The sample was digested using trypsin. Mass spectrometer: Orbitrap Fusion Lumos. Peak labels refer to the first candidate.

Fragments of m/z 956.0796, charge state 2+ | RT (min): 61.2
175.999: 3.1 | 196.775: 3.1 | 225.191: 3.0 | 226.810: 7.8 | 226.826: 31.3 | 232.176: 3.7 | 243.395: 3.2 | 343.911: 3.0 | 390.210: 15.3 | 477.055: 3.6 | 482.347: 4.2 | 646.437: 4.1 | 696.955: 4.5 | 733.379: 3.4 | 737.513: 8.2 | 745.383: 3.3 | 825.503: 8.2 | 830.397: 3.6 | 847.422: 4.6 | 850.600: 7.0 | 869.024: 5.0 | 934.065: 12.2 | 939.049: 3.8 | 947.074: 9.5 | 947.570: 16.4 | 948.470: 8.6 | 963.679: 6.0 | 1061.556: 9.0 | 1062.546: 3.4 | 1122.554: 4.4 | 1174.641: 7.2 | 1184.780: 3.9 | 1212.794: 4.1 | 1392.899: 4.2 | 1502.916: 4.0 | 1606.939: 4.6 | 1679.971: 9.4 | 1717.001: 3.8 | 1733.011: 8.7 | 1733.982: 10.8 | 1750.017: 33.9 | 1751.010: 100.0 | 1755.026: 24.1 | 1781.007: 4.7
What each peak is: 390.210 (y(4)), 733.379 (y(7) +LTE), 847.422 (y(8) +N), 948.470 (y(9) +T), 1061.556 (y(10) +I), 1174.641 (y(11) +I), 737.513 (b(1) +(tmtpro)-K(tmtpro)), 850.600 (b(2) +I), 963.679 (b(3) +I), 646.437 (b(6)++ +TNL), 1392.899 (b(7) +T), 696.955 (b(7)++), 825.503 (b(10)++ +EGA), 869.024 (b(11)++ +S), 830.397 (y(8)-NH3), 947.074 (precursor-H2O++), 947.570 (precursor-NH3++)
Candidates, best first:
1. (tmtpro)-K(tmtpro)IITNLTEGASR (0.99)
Modified residues: a TMTpro tag on the N-terminus and a TMTpro tag on K1
Monoisotopic mass: 1910.1446 Da
Share of listed intensity explained: 29%
Cleavages seen: 10 of 11
Observed mass: 1910.145 Da